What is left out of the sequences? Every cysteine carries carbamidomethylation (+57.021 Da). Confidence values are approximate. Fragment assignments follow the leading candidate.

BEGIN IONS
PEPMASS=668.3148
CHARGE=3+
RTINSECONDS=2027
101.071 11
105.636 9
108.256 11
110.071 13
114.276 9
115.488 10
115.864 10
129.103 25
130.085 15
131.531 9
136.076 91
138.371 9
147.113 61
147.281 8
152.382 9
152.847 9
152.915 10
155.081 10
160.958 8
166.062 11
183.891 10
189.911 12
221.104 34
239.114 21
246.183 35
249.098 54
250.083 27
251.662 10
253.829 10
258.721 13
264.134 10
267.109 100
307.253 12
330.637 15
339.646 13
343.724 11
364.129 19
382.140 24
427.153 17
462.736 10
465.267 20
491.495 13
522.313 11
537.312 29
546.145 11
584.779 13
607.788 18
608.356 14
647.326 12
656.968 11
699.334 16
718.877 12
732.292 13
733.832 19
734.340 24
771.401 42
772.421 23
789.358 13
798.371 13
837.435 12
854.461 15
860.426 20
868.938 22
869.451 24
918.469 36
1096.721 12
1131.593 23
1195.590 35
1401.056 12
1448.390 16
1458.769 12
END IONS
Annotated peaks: y1 (147.11); y2 (246.18); y4 (537.31); y5 (608.36); y6 (771.40); y11^2 (718.88); y14^2 (868.94); b2 (267.11); b3 (382.14); b12^2 (733.83); y1-H2O (129.10); y1-NH3 (130.09); y14-NH3^2 (860.43); b2-H2O (249.10); b3-H2O (364.13); b6-NH3^2 (339.65); b13-NH3^2 (789.36); a2 (239.11); imm Q (101.07); imm H (110.07); imm Y (136.08); b12^2 13C (734.34)
Peptide candidates: {"EHDANKINYM[Oxidation]YAQYVK": "90%"}
Mods: oxidation on M10
Molecular formula: C89H131N23O28S
Bond coverage: 8 of 15
Source protein: cGMP-specific 3',5'-cyclic phosphodiesterase (PDE5A, O76074)
Location: 401-416
Order not shown by the fragments: E1-H2, A4-N5, K6-M10, Q13-Y14

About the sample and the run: Sample organism: Homo sapiens. Digestion enzyme: trypsin. Fragmentation type: HCD.